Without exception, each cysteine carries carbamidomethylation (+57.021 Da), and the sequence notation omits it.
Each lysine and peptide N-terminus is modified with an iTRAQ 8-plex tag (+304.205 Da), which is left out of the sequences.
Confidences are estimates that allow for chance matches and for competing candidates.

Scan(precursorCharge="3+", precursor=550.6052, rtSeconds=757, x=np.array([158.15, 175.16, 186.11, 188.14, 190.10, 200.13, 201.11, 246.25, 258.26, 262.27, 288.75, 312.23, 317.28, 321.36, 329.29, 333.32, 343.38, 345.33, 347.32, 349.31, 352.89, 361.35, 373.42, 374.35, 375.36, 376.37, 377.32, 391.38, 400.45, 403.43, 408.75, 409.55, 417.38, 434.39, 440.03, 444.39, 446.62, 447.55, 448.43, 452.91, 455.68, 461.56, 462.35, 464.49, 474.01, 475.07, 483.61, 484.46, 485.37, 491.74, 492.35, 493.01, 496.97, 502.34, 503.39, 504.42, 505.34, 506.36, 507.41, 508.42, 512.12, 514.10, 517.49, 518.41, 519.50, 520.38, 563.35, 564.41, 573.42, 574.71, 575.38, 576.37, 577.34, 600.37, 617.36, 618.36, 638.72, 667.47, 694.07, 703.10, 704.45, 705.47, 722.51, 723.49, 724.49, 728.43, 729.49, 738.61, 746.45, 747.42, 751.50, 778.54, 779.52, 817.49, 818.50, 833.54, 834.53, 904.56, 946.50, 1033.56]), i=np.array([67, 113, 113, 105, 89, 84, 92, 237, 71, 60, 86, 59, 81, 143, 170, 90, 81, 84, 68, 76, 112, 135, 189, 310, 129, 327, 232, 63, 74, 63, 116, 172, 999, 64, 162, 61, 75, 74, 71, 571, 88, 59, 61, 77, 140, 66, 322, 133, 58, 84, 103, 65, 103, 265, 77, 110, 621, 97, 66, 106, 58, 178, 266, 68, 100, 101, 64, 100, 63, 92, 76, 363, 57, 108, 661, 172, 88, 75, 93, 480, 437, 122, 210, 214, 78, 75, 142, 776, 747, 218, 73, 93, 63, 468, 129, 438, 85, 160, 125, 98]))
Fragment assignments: y1 +R 175.16 | y2 +A 246.25 | y3 +Q 374.35 | y4 +Q 502.34 | y5 +D 617.36 | y6 +E 746.45 | y7 +A 817.49 | y7^2 409.55 | y8 +E 946.50 | y8^2 474.01 | y10^2 +AQ 573.42 | b1 +A 376.37 | b2 +E 505.34 | b3 +A 576.37 | b4 +Q 704.45 | b5 +E 833.54 | b5^2 417.38 | b6 +A 904.56 | b6^2 452.91 | b7 +E 1033.56 | b7^2 517.49 | b10^2 +DQQ 703.10 | b11^2 +A 738.61 | y1-NH3 158.15 | y5-NH3 600.37 | y6-H2O 728.43 | b7-H2O^2 508.42 | b10-H2O^2 694.07 | y4 13C 503.39 | b2 13C 506.36 | b3 13C 577.34 | y5 13C 618.36 | b4 13C 705.47 | y6 13C 747.42 | y7 13C 818.50 | b5 13C 834.53
Leading candidate: AEAQEAEDQQAR 99%
Molecular formula: C59[13C]7H108N21[15N]O27; Error: -1.3 ppm; Intensity explained: 61%; Bonds covered: 11 of 11; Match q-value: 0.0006; Measured neutral mass: 1648.794 Da

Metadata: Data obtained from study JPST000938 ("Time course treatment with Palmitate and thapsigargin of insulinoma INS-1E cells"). The sample is from Rattus rattus. Conditions of this sample: material: INS-1E insulinoma cells; strain: INS-1E. Peptides were produced with trypsin as the protease. Spectra from LTQ Orbitrap Velos, fragmentation method CID. The fragment scans are low resolution (about ±0.5 m/z).